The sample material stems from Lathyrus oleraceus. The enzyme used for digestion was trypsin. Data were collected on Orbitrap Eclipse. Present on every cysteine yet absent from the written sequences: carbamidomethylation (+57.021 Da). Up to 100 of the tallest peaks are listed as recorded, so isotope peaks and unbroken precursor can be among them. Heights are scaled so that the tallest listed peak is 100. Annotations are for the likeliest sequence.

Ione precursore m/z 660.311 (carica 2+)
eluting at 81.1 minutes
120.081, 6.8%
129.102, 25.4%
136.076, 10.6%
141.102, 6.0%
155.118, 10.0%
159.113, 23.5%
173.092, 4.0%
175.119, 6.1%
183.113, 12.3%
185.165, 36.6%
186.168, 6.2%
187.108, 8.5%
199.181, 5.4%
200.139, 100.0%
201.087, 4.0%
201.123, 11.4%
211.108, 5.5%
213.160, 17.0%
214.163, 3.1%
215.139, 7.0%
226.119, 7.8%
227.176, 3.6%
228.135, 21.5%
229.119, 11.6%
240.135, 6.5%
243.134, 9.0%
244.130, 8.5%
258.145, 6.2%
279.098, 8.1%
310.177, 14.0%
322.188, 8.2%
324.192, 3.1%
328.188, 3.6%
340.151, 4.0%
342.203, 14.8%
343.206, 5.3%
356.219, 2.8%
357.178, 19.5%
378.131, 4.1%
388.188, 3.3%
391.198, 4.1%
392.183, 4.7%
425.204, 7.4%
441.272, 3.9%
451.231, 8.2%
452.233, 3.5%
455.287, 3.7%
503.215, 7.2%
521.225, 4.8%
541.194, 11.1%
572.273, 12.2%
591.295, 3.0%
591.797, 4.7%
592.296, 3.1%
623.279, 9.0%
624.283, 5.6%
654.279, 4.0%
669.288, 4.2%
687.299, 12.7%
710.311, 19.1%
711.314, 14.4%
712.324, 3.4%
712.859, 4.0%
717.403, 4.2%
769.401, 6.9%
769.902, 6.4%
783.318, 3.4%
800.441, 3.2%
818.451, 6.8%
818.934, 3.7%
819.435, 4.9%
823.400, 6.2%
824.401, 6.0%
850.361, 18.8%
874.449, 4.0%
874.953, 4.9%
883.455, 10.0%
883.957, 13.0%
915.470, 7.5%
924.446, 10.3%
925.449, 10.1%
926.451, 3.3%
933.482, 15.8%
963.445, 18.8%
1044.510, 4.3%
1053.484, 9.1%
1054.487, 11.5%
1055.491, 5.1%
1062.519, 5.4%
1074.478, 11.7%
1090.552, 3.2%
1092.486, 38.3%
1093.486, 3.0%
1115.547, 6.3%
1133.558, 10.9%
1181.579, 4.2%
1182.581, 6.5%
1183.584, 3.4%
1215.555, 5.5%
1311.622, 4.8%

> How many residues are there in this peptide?
A total of 10 residues.

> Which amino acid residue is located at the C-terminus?
Tyrosine, symbol Y.

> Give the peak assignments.
immonium F (120.081), immonium Y (136.076), a2 (200.139), b2-NH3 (211.108), b2 (228.135), y2 (310.177), b3-NH3 (340.151), internal-IEL (356.219), b3 (357.178), internal-DFD (378.131), internal-FDK (391.198), internal-LYD (392.183), y3 (425.204), internal-ELYD (521.225), internal-YDFD (541.194), y4 (572.273), y5-H2O (669.288), y5 (687.299), y6 (850.361), y7 (963.445), y8-H2O (1074.478), y8 (1092.486), y8 iso1 (1093.486)

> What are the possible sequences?
1. NIELYDFDKY - very strong
Looks chimeric with: IVEVLLEKETLSGDEFR/3 at m/z 659.69, with y1 (175.119), b2 (213.160), y2 (322.188), b3 (342.203), b4 (441.272), y3 (451.231), y5 (623.279), y6 (710.311), y7 (823.400), y8 (924.446), y9 (1053.484), y10 (1181.579)